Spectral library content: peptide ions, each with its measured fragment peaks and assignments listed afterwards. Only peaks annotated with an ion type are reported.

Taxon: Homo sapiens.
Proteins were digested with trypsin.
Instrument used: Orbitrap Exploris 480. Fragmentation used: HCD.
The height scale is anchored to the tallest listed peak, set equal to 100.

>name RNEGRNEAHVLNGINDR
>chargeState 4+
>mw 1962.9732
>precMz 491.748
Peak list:
[175.1183,42] (y1+)
[290.1454,8] (y2+)
[355.5041,10] (b9+++)
[404.1904,14] (y3+)
[428.7023,11] (b7++)
[464.2207,37] (b8++)
[532.7509,100] (b9++)
[574.2913,18] (y5+)
[582.2882,16] (b10++)
[688.3351,37] (y6+)
[709.3566,13] (b6-H2O+)
[801.4238,18] (y7+)
$$$$
Assignment confidence: 99%

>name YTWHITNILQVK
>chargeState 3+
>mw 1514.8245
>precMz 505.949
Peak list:
[129.1021,29] (y1-H2O+)
[130.0861,12] (y1-NH3+)
[136.0755,100] (imm(Y))
[147.1127,22] (y1+)
[159.0916,18] (imm(W))
[237.1227,11] (a2+)
[246.1807,9] (y2+)
[356.2291,5] (y3-H2O+)
[357.2113,7] (y3-NH3+)
[374.2392,28] (y3+)
[487.3222,9] (y4+)
[533.3228,8] (y9++)
[714.4497,4] (y6+)
[815.4969,12] (y7+)
[928.5848,9] (y8+)
$$$$
Assignment confidence: 99%

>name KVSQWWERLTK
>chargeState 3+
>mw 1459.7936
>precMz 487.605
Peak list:
[129.1021,100] (y1-H2O+)
[130.0860,21] (y1-NH3+)
[147.1127,26] (y1+)
[159.0915,64] (imm(W))
[200.1763,4] (a2+)
[211.1428,6] (b2-NH3+)
[216.0975,25] (int. SQ)
[228.1709,5] (b2+)
[248.1588,8] (y2+)
[402.1786,5] (int. SQW)
[426.2355,7] (b4-NH3+)
[481.9283,13] (precursor-NH3+++)
[501.2596,6] (y7-NH3++)
[509.7762,9] (y7++)
[517.3477,12] (y4+)
[564.7988,7] (y8-H2O++)
[565.2934,9] (y8-NH3++)
[612.3166,5] (b5-NH3+)
[617.3215,32] (y9++)
[628.3788,7] (y5-H2O+)
[646.3853,29] (y5+)
[657.8496,4] (b10++)
[666.8539,21] (y10++)
[814.4553,6] (y6-H2O+)
[815.4474,6] (y6-NH3+)
[832.4654,44] (y6+)
[1000.5303,5] (y7-H2O+)
[1001.5203,5] (y7-NH3+)
[1018.5449,34] (y7+)
[1146.6021,4] (y8+)
[1233.6451,4] (y9+)
$$$$
Assignment confidence: 99%

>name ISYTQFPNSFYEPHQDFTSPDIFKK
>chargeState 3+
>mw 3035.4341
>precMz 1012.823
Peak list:
[120.0808,28] (imm(F))
[129.1023,52] (y1-H2O+)
[136.0758,100] (imm(Y))
[147.1133,14] (y1+)
[173.1287,17] (a2+)
[201.1235,22] (b2+)
[212.1030,18] (int. PN)
[223.1082,16] (int. SY-CO)
[230.1131,36] (int. TQ)
[251.1032,15] (int. SY)
[275.2098,22] (y2+)
[276.1729,15] (int. FK)
[299.1363,18] (int. PNS)
[346.1774,22] (b3-H2O+)
[422.2776,22] (y3+)
[535.3604,23] (y4+)
[609.2640,18] (int. PNSFY)
[747.4406,24] (y6+)
[780.3990,23] (y13++)
[834.4755,14] (y7+)
[1100.5114,13] (y18++)
[1140.5411,19] (y19-NH3++)
[1149.0520,96] (y19++)
[1168.5444,42] (b10-NH3+)
[1197.6138,15] (y10+)
[1222.5773,31] (y20++)
[1278.1039,14] (y21-NH3++)
[1542.7694,15] (y13-NH3+)
[1559.7792,73] (y13+)
$$$$
Assignment confidence: 99%

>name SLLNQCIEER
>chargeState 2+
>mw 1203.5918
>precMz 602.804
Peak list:
[158.0928,7] (y1-NH3+)
[173.1286,100] (a2+)
[175.1191,32] (y1+)
[200.1392,9] (int. LN-CO)
[201.1236,60] (b2+)
[228.1338,11] (int. LN)
[304.1617,19] (y2+)
[314.2066,7] (b3+)
[433.2042,15] (y3+)
[546.2863,15] (y4+)
[649.2963,42] (y5+)
[759.3479,5] (y6-H2O+)
[760.3275,11] (y6-NH3+)
[777.3564,37] (y6+)
[874.3679,16] (y7-NH3+)
[891.3983,88] (y7+)
[987.4636,11] (y8-NH3+)
[1004.4822,49] (y8+)
$$$$
Assignment confidence: 99%